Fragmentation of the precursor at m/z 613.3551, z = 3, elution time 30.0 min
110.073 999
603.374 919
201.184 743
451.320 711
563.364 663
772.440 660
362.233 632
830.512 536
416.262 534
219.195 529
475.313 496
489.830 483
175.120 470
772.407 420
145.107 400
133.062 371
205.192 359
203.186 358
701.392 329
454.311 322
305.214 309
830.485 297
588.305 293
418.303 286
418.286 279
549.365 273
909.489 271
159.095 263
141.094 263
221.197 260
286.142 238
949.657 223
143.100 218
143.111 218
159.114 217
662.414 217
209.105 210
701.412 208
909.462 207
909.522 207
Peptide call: (+304.21)-GLQLNVHALGDLQR [high, 99%]
Theoretical neutral mass: 1837.0477 Da
Mass error: -2.3 ppm
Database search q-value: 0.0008
Taxon: Felis catus
Precursor neutral mass: 1837.043 Da
Order taken from the database: L4-N5, G10-D11, L12-Q13
Peaks accounted for: imm H 110.07; y1 175.12; int HA 209.11; y5-NH3++ 286.14; whole tag 305.21; b1 362.23; y3 416.26; b2 475.31; y5 588.31; b3 603.37; y6 701.39; y7 772.44; b5 830.51; y8 909.49

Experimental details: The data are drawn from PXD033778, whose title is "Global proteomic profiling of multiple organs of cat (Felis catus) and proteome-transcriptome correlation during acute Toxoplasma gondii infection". Species of origin: Felis catus. Sample details: time: 7 days post-infection. The enzyme used for digestion was trypsin. Acquired on TripleTOF 5600.